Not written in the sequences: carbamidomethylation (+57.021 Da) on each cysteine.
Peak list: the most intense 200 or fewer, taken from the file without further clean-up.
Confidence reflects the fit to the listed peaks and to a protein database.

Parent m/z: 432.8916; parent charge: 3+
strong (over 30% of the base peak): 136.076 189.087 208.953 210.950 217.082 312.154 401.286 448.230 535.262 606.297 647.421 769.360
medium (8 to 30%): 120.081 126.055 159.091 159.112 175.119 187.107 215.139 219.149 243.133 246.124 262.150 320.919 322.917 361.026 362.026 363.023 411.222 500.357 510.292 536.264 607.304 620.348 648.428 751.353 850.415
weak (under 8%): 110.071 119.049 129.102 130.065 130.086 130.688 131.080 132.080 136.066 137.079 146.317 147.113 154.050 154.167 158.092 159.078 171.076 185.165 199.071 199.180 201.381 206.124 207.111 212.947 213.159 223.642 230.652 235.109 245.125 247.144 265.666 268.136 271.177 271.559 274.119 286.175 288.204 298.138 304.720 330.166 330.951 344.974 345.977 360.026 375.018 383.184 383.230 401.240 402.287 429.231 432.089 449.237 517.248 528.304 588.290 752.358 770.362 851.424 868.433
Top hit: LESVVYASWSR, probability 99%
PTMs: none
Elemental formula: C59H89N15O18
Precursor error: +1.5 ppm
Taxon: Homo sapiens
Observed mass: 1295.653 Da
Peak labels: 131.08 [internal-AS-CO] | 136.08 [imm Y] | 137.08 [imm Y M+1] | 158.09 [y1-NH3] | 159.08 [internal-AS] | 159.09 [imm W] | 159.11 [internal-SV-CO] | 175.12 [y1] | 187.11 [internal-SV] | 189.09 [internal-ES-CO] | 199.07 [internal-ES-H2O] | 207.11 [internal-YA-CO] | 215.14 [a2] | 217.08 [internal-ES] | 235.11 [internal-YA] | 243.13 [b2] | 245.13 [y2-NH3] | 246.12 [internal-SW-CO] | 262.15 [y2] | 268.14 [y4++] | 274.12 [internal-SW] | 286.18 [internal-SVV] | 312.15 [b3-H2O] | 330.17 [b3] | 401.24 [a4] | 411.22 [b4-H2O] | 429.23 [b4] | 448.23 [y3] | 449.24 [internal-SVVY] | 510.29 [b5-H2O] | 517.25 [y4-H2O] | 528.30 [b5] | 535.26 [y4] | 536.26 [y4 M+1] | 588.29 [y5-H2O] | 606.30 [y5] | 607.30 [y5 M+1] | 751.35 [y6-H2O] | 752.36 [y6-H2O M+1] | 769.36 [y6] | 770.36 [y6 M+1] | 850.42 [y7-H2O] | 851.42 [y7-H2O M+1] | 868.43 [y7]

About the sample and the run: organism=Homo sapiens. Proteins were subjected to digestion with trypsin. Fragmentation type: HCD.